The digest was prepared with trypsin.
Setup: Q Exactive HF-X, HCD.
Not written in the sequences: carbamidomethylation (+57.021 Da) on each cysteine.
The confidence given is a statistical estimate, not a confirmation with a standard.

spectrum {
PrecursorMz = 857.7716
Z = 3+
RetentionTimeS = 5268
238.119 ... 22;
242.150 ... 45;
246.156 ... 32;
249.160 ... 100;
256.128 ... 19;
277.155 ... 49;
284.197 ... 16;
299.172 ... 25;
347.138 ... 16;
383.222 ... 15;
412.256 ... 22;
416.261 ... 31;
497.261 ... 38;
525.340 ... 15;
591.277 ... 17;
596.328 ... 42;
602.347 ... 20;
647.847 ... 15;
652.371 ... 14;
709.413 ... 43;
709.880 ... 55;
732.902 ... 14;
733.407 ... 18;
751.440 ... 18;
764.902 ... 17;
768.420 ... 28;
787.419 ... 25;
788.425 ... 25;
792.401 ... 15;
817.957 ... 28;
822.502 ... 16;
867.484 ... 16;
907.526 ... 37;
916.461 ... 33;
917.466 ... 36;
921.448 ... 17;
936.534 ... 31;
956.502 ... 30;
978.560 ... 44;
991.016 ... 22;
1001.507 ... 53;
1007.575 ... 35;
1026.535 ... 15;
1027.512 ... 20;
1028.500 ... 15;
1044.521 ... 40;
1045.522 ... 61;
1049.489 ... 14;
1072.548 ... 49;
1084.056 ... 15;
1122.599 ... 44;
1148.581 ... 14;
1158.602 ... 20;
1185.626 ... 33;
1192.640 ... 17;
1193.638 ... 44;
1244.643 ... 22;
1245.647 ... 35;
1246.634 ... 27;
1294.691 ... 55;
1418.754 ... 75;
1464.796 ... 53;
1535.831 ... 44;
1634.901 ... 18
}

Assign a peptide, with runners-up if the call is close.
LYENASCVVAGLTADANLLVNHAR (99%)

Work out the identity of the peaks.
y2 246.156, y4 497.261, y5 596.328, y6 709.413, y7 822.502, y8 936.534, y9 1007.575, y10 1122.599, y11 1193.638, y12 1294.691, y12++ 647.847, y14 1464.796, y14++ 732.902, y15 1535.831, y15++ 768.420, y16 1634.901, y16++ 817.957, y17++ 867.484, y19++ 991.016, y20++ 1026.535, b2 277.155, b5 591.277, a2 249.160, internal AGL 242.150, internal ANL 299.172, internal SCV 347.138, y14++ isotope 733.407
Further peaks fit a co-eluting peptide: AVLQITSDGAPSALSIQENAWGLAR/3 at m/z 856.79, with b3 284.197, b4 412.256, y4 416.261, b5 525.340, y7 787.419, y8 916.461, b10 956.502, y9 1044.521, y11 1244.643